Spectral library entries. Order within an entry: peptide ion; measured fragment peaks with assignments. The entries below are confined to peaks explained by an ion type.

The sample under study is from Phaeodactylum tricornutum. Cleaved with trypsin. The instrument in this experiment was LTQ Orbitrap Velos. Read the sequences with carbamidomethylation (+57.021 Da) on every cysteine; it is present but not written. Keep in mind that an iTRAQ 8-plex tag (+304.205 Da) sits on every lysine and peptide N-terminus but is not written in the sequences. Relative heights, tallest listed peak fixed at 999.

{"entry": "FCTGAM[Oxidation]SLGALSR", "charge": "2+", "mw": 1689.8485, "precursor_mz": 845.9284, "mz_array": [112.0870, 158.0920, 175.1190, 242.1500, 245.1250, 262.1510, 305.2110, 329.1840, 358.2070, 375.2360, 424.2840, 452.2790, 503.2940, 584.3120, 612.3070, 616.3780, 703.4090, 770.3780, 786.4480, 813.4190, 813.9310, 841.4140, 857.4830, 914.5070, 924.4510, 1015.5520, 1175.5840], "intensity_array": [117, 166, 754, 98, 308, 153, 268, 91, 143, 93, 408, 950, 330, 150, 194, 464, 469, 143, 249, 159, 471, 251, 130, 483, 83, 502, 999], "assignment": ["imm(R-NH3)", "y1-NH3", "y1", "internal LGA", "y2-NH3", "y2", "cleaved tag", "internal SLGA", "y3-NH3", "y3", "a1", "b1", "y5", "a2", "b2", "y6", "y7", "b4", "y8-CH4SO", "a5", "prec-CH4SO(2+)", "b5", "y9-CH4SO", "y10-CH4SO", "b6-CH4SO", "y11-CH4SO", "y12-CH4SO"]}
Reliability: 99%